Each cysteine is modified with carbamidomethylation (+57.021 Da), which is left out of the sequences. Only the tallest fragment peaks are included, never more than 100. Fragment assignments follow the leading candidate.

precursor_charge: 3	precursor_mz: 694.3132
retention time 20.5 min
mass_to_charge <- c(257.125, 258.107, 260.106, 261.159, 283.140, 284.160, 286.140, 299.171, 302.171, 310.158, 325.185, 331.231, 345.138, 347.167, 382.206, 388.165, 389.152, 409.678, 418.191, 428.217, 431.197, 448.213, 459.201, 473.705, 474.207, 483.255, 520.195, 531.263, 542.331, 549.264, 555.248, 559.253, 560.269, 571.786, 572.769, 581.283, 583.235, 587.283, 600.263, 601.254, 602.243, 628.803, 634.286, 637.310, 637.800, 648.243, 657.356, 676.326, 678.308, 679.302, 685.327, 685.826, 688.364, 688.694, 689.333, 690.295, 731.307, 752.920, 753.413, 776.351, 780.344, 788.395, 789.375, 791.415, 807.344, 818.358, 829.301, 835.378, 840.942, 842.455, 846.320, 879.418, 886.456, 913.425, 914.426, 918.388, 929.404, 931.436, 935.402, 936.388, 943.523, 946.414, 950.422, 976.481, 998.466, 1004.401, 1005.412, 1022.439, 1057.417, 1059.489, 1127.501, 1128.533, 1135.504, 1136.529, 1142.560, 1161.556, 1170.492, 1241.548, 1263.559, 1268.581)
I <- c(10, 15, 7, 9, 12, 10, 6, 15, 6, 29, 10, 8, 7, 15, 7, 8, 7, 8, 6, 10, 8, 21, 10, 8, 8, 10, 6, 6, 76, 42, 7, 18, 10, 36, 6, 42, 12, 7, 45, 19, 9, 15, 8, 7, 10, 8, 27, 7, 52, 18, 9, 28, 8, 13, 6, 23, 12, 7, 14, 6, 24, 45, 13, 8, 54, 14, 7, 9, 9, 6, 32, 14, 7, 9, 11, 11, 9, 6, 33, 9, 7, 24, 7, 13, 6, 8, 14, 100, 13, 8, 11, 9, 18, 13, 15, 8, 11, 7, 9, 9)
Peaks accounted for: b3 at 299.171, int(SQE) at 345.138, y3 at 347.167, int(MQQ) at 388.165, int(QEM) at 389.152, b4 at 428.217, y4 at 448.213, y8-H2O 2+ at 459.201, y5 at 549.264, b5 at 559.253, y6 at 678.308, b6 at 690.295, y7 at 807.344, b7 at 818.358, y8-NH3 at 918.388, y8 at 935.402, b8 at 946.414, y9-NH3 at 1005.412, y9 at 1022.439, b9 at 1059.489, b10-H2O at 1128.533, y10 at 1135.504, y11 at 1263.559
Possible peptides: {"VAQEMMQQISQEETTGDR": "99%"}
Elemental formula: C82H137N25O34S2; Monoisotopic mass: 2079.9201 Da; Error: -1.1 ppm; Intensity explained: 34%; Bond coverage: 13 of 17; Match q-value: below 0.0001; Organism: Myxococcus xanthus; Order taken from the database: V1-Q3, G16-R18

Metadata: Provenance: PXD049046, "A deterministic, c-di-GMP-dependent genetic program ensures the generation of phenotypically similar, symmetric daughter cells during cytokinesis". Source species: Myxococcus xanthus. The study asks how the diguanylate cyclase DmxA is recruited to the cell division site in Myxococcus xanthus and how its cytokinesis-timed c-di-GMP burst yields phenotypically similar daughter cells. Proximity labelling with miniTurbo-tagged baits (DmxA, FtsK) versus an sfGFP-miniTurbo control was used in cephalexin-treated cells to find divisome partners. Sample conditions: material: cells; treatment: biotin 100 µM and cephalexin 35 µg/ml; time: 4 h; medium: 1% CTT liquid medium; extract: streptavidin enrichment of biotinylated proteins, on-bead tryptic digest. Protease for the digest: trypsin. Tandem mass spectra were obtained on Orbitrap Exploris 480 by means of HCD fragmentation.